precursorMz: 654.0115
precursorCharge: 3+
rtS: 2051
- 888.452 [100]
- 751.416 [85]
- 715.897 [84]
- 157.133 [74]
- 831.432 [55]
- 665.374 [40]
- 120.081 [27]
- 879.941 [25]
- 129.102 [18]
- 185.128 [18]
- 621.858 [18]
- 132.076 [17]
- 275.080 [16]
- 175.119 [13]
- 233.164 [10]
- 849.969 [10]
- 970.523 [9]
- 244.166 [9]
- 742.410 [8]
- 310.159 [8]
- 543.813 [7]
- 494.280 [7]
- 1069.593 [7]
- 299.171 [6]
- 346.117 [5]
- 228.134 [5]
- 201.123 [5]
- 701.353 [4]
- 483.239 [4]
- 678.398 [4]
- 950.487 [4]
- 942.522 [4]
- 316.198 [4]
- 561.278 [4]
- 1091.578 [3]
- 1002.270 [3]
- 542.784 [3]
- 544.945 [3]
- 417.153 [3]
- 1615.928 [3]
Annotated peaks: y1 +R 175.119 | y8 2+ 494.280 | y9 2+ +V 543.813 | y11 2+ +GV 621.858 | y12 2+ +S 665.374 | y13 2+ +T 715.897 | y14 2+ +A 751.416 | y15 2+ +C[+57.0215] 831.432 | y16 2+ +N 888.452 | b2 +AI 185.128 | b3 +N 299.171 | y5-NH3 701.353 | y8-NH3 970.523 | y9-NH3 1069.593 | y14-H2O 2+ 742.410 | y16-NH3 2+ 879.941 | a2 157.133 | int. IN 228.134 | int. NC[+57.0215] 275.080 | int. NC[+57.0215]A 346.117
Ranked matches:
- AINC[+57.0215]ATSGVVGLVNC[+57.0215]LRR: firm
PTMs: carbamidomethylation on C4 and carbamidomethylation on C15 | Molecular formula: C80H142N28O25S2 | Bonds covered: 9 of 17 | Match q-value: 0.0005 | Protein match: Fatty acid synthase (FASN, P49327) | Observed mass: 1959.013 Da

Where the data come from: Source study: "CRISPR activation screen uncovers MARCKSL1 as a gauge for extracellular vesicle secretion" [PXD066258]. Species of origin: Homo sapiens. enzyme=trypsin. The spectra were recorded with HCD fragmentation.